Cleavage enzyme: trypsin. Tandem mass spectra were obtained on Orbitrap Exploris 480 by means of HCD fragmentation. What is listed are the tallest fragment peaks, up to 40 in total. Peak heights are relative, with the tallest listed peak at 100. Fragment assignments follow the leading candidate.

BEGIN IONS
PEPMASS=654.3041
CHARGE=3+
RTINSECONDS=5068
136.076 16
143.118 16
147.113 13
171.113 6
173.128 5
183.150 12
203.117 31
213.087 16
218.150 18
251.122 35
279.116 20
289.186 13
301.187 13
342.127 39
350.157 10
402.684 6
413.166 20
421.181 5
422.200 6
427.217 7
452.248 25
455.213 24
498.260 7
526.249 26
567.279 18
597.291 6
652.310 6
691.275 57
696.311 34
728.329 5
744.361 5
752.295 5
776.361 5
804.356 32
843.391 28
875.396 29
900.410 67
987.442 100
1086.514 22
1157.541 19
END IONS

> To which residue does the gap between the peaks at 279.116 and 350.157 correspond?
Observed 71.041, residue mass 71.037, matched to alanine (A).

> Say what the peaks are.
immonium Y: 136.076
AV-CO internal: 143.118
y1: 147.113
AV internal: 171.113
PD internal: 213.087
y2: 218.150
a2: 251.122
b2: 279.116
y3: 289.186
PDE internal: 342.127
b3: 350.157
APDE internal: 413.166
y7++: 422.200
y4: 452.248
PDEI internal: 455.213
PDEIA internal: 526.249
y5: 567.279
b6: 691.275
y6: 696.311
a7: 776.361
b7: 804.356
y7: 843.391
b8: 875.396
y8: 900.410
y9: 987.442
y10: 1086.514
y11: 1157.541

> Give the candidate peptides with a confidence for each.
FMAPDEIAVSGFEDYAAK (prob. 99%)

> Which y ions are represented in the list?
y1, y2, y3, y4, y5, y6, y7, y8, y9, y10 and y11.

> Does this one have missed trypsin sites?
Zero missed sites.

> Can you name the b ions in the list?
b2, b3, b6, b7 and b8.